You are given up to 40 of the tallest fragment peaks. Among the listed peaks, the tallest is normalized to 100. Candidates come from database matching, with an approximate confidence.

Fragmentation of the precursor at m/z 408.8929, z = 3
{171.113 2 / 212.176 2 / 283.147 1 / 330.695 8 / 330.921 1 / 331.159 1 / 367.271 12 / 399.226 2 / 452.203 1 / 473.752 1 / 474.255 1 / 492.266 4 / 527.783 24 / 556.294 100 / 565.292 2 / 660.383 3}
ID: IGAWHPARVAF
Chance of being right: 0.99
Not ruled out: none
PTMs: none | Formula: C59H85N17O12 | Precursor mass error: +0.4 ppm | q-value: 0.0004 | Protein: Large ribosomal subunit protein uL3 (RPL3, P39023) | Position in protein: 254-264 | Taxon: Homo sapiens | Stretches of unproven order: P6-F11
Matched peaks:
{171.113 2 b2 / 212.176 2 n/a / 283.147 1 b5^2 / 330.695 8 y6^2 / 330.921 1 n/a / 331.159 1 n/a / 367.271 12 n/a / 399.226 2 y7^2 / 452.203 1 internal GAWH / 473.752 1 n/a / 474.255 1 n/a / 492.266 4 y8^2 / 527.783 24 y9^2 / 556.294 100 y10^2 / 565.292 2 b5 / 660.383 3 y6}

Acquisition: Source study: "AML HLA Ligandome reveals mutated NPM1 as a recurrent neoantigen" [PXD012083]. The sample comes from Homo sapiens. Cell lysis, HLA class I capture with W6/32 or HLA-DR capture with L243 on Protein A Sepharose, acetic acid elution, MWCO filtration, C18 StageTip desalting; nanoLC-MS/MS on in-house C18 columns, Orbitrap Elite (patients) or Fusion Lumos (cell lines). Sample details: material: peripheral blood mononuclear cells; clinical group: acute myeloid leukemia; extract: HLA-bound peptides (immunoprecipitation). No digest: the peptides were measured without adding a protease. How were the ions fragmented? By CID.